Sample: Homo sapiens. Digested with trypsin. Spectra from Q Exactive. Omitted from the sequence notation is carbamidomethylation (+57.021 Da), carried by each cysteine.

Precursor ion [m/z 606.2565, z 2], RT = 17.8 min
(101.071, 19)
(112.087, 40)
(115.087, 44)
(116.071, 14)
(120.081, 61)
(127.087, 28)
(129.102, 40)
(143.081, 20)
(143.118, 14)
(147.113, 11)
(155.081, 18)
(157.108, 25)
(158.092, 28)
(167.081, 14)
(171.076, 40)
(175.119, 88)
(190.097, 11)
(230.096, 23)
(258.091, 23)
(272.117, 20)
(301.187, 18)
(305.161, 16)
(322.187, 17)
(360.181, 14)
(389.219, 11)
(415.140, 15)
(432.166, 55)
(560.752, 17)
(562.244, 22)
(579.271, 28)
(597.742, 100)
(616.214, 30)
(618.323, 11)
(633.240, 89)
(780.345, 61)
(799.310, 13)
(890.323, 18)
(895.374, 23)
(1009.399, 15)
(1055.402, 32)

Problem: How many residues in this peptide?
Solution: The peptide is 9 residues long.

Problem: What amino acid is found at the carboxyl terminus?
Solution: Arginine, written R.

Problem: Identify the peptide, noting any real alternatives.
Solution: RCDSNPCFR (confidence 0.99)

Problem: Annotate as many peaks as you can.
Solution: immonium R-17 = 112.09 | immonium F = 120.08 | y1-18 = 157.11 | y1-17 = 158.09 | y1 = 175.12 | PC-28 internal = 230.10 | PC internal = 258.09 | y2-17 = 305.16 | y2 = 322.19 | b3-17 = 415.14 | b3 = 432.17 | y4-17 = 562.24 | y4 = 579.27 | p-17(2+) = 597.74 | b5-17 = 616.21 | b5 = 633.24 | y6 = 780.35 | b7 = 890.32 | y7 = 895.37 | y8 = 1055.40

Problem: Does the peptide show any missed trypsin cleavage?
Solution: Missed after R1; count 1.